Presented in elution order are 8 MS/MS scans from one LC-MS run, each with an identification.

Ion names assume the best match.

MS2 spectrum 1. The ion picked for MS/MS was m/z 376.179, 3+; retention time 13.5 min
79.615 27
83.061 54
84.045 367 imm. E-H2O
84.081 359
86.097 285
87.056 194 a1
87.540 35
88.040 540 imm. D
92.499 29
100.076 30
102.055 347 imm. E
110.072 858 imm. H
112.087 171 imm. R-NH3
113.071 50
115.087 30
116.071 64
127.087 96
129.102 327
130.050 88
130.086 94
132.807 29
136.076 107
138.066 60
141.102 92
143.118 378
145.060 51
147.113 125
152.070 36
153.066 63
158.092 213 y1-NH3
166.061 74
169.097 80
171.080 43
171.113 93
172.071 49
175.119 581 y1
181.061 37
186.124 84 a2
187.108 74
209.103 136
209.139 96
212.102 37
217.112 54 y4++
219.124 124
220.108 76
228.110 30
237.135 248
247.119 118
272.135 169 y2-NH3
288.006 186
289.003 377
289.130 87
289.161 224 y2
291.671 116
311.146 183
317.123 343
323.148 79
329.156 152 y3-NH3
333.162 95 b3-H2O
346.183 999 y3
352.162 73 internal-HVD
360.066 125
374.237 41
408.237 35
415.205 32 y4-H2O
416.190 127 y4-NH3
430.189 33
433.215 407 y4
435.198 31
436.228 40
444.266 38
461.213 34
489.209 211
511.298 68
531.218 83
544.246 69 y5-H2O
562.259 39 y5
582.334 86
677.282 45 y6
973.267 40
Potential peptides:
* NVHVDESGNR | almost certain
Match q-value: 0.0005 | Protein: SPFH domain / Band 7 family protein (BG04_2120, A0A0B6AC21)

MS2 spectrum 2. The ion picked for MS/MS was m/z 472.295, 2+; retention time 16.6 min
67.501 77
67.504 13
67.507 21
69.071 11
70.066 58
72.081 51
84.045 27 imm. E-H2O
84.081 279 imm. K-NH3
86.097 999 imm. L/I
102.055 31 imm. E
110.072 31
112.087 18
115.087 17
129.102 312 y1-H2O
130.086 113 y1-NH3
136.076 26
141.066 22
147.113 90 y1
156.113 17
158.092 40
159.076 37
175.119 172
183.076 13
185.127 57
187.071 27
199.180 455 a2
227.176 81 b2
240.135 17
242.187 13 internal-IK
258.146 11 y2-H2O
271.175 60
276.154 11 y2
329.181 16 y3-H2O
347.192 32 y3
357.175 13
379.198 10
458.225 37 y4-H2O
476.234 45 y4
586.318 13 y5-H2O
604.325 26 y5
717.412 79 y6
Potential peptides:
* LIIKEAEK | almost certain
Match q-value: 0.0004 | Protein: Septum site-determining protein divIVA (divIVA, A0A0B6AXS6)

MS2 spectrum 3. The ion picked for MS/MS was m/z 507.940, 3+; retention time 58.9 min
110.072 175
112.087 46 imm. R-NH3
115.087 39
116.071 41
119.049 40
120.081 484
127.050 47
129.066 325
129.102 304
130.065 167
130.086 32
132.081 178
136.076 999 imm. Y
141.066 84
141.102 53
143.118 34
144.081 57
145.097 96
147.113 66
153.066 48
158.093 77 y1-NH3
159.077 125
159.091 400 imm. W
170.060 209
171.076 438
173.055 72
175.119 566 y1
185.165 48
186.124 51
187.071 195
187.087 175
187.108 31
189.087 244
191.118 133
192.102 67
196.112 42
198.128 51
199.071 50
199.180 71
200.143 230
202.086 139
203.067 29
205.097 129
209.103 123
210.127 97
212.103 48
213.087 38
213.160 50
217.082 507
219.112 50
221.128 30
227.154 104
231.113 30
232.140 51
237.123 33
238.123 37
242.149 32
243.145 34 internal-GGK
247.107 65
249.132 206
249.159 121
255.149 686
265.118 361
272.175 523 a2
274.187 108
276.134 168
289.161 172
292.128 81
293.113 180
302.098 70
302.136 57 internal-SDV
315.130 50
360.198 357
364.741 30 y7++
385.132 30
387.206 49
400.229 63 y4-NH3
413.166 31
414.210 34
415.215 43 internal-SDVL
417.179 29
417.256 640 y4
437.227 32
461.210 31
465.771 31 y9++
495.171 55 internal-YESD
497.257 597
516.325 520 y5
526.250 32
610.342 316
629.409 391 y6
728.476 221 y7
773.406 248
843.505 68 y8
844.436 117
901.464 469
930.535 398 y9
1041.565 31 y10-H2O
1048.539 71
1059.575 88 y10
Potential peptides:
* WIYESDVLVGGKR | almost certain
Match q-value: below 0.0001 | Protein: Precorrin-6Y C5,15-methyltransferase (Decarboxylating), CbiT subunit (cbiT, A0A0B6AKI4)
Likely also present: TDADAFGAYLHAGGR/3 at m/z 507.91, with b2 217.082, y2 232.140, y3 289.161, y4 360.198, y5 497.257, y6 610.342, y7 773.406, y8 844.436, y9 901.464

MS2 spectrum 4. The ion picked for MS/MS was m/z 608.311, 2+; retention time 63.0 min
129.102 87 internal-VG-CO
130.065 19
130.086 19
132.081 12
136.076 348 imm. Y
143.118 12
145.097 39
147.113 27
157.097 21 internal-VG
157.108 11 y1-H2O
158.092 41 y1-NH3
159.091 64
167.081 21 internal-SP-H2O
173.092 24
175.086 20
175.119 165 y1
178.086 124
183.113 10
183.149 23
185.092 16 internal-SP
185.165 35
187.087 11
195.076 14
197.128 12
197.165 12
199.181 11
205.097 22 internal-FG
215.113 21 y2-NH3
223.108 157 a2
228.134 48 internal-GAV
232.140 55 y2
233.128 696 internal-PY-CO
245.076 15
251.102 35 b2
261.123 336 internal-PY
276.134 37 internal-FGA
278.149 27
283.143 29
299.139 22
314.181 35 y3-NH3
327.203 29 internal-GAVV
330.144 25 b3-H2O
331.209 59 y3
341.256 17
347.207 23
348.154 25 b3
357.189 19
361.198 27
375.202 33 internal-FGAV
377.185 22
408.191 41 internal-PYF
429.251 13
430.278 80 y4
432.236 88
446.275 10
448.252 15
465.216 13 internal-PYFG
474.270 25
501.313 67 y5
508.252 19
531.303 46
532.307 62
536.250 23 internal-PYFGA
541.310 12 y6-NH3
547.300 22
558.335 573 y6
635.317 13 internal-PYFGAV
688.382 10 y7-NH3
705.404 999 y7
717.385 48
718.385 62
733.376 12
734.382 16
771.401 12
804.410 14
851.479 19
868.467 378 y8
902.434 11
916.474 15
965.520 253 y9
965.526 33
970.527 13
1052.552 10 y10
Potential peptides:
* YSPYFGAVVGR | almost certain
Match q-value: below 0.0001 | Protein: Aldose 1-epimerase (BG04_4186, A0A0B6AQ65)

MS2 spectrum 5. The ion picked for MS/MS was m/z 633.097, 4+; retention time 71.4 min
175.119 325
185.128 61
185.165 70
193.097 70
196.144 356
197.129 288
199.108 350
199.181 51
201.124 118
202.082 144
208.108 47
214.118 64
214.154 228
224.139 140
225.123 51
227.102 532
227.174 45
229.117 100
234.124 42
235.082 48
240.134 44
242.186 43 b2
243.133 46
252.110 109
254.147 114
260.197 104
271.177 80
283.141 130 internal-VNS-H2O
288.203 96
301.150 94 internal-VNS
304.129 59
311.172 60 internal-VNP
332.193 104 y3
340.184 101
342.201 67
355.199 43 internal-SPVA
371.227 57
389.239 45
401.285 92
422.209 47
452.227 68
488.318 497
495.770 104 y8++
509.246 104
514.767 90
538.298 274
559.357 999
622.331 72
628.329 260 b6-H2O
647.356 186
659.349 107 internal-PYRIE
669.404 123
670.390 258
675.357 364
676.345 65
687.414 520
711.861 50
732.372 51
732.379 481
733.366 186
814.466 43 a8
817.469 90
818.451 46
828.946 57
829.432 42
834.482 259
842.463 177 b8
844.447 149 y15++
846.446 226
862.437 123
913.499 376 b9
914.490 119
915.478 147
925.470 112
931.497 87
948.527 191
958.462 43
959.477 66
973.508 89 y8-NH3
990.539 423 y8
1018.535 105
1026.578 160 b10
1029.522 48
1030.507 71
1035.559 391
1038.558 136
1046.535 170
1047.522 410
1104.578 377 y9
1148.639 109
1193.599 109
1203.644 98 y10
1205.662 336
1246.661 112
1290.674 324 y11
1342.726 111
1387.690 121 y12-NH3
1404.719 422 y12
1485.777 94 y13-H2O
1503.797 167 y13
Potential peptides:
* KLSETSPVALVNSVNPYRIEGQK | highly likely
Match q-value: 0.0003 | Protein: Threonine synthase (thrC, A0A0B6AS10)

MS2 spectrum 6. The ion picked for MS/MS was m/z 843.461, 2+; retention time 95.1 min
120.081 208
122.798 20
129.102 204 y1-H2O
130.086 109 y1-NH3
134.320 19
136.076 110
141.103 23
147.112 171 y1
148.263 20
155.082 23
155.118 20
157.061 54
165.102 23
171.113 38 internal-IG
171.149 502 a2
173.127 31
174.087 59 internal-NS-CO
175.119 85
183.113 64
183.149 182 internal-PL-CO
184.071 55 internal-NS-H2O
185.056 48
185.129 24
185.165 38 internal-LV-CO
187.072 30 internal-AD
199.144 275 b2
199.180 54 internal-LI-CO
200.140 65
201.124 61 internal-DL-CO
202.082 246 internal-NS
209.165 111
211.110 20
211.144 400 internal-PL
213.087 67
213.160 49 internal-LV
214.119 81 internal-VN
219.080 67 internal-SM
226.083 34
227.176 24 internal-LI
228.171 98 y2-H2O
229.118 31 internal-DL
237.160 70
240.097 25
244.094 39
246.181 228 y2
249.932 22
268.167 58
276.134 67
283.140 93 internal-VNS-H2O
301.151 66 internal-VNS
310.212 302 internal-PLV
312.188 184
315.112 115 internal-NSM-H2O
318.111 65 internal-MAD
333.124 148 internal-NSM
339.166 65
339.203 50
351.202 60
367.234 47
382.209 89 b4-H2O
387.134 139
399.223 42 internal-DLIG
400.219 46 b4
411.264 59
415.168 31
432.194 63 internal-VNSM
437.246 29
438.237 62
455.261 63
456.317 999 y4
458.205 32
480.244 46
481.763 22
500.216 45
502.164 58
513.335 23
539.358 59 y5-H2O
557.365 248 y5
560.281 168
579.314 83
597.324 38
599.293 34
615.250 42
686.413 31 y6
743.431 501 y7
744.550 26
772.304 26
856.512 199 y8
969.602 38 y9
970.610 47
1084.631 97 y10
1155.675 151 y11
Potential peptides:
* VVNSMADLIGETPLVK | almost certain
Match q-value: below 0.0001 | Protein: Cysteine synthase (cysK, A0A0B6AAH9)

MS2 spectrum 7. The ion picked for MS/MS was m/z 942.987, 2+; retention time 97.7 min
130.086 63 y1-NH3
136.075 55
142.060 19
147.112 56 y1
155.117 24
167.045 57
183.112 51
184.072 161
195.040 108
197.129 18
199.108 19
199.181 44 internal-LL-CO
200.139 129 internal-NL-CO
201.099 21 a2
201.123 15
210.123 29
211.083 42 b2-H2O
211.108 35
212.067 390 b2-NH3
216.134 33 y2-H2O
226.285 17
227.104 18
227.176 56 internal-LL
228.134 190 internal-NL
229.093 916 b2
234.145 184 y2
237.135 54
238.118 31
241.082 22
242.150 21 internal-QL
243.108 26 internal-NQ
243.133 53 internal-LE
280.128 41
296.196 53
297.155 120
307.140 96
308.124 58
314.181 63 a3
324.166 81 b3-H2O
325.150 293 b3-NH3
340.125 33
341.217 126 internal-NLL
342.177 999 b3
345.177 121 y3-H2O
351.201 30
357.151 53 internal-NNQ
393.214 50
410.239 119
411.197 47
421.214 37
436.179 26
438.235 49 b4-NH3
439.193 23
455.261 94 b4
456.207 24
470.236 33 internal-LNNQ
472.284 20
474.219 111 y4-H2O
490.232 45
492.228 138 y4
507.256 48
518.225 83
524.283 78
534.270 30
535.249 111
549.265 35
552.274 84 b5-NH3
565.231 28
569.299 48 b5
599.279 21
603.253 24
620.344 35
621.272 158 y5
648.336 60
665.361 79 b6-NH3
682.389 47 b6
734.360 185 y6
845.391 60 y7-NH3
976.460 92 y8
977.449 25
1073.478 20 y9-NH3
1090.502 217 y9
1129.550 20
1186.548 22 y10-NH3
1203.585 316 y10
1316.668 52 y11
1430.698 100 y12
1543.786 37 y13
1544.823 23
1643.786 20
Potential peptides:
* NNLLNILNNQLEEESK | almost certain
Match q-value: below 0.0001 | Protein: Leader peptide-processing serine protease (BG04_5679, A0A0B6AYN9)

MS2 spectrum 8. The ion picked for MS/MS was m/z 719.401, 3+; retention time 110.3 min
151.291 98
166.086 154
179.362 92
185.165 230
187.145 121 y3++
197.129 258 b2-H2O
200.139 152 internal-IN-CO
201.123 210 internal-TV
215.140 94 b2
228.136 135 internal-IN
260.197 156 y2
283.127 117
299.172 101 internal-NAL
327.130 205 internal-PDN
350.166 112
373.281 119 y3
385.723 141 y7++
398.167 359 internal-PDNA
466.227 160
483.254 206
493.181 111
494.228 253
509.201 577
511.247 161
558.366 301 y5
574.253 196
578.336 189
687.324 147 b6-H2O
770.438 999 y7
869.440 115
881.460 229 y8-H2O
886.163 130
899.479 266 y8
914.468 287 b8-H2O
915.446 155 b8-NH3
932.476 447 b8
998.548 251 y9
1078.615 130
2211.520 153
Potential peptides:
* LTVEDFINILVEPDNALLK | highly likely
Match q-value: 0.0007 | Protein: ATP-dependent protease ATPase subunit HslU (hslU, A0A0B6ATN7)

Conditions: The sample under study is from Priestia megaterium NBRC 15308 = ATCC 14581. Sample conditions: strain: NBRC 15308 (ATCC 14581). Peptides were produced with trypsin as the protease. Analysis was carried out on Q Exactive.